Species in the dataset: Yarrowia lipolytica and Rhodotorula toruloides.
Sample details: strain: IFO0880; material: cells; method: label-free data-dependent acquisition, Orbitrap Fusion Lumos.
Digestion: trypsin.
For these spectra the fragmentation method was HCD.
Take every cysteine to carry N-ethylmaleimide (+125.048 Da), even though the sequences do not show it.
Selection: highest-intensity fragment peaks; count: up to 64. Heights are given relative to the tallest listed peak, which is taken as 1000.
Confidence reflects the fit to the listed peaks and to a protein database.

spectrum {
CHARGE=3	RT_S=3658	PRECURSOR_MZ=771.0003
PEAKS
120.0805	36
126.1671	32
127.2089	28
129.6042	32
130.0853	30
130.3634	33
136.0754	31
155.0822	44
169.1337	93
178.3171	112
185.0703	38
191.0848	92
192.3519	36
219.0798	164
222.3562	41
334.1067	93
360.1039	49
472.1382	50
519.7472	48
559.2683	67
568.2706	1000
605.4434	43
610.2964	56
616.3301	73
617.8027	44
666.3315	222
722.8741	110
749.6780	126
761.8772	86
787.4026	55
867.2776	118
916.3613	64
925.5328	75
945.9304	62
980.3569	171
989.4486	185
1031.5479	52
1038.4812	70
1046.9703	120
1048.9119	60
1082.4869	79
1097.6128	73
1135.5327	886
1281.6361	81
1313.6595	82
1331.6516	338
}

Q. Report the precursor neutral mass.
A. M = (m/z − 1.00728) × 3 = 2309.979 Da.

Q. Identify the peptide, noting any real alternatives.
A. {"M[+15.9949]ADSSDDELPVPGSFHNFSSR": "99%"}

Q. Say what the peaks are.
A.
568.2706 → y10(2+)
1135.5327 → y10
1331.6516 → y12
666.3315 → y12(2+)
989.4486 → y18(2+)
980.3569 → b9
219.0798 → b2
749.6780 → prec-64(3+)
1046.9703 → y19(2+)
867.2776 → b8
722.8741 → y13(2+)
334.1067 → b3
191.0848 → a2
1313.6595 → y12-18
1082.4869 → y20(2+)
1038.4812 → y9
559.2683 → y10-18(2+)
916.3613 → b9-64
945.9304 → y17(2+)
610.2964 → y5
787.4026 → y14(2+)
360.1039 → int(DDE)
519.7472 → y9(2+)
617.8027 → y11(2+)
155.0822 → b2-64
120.0805 → imm F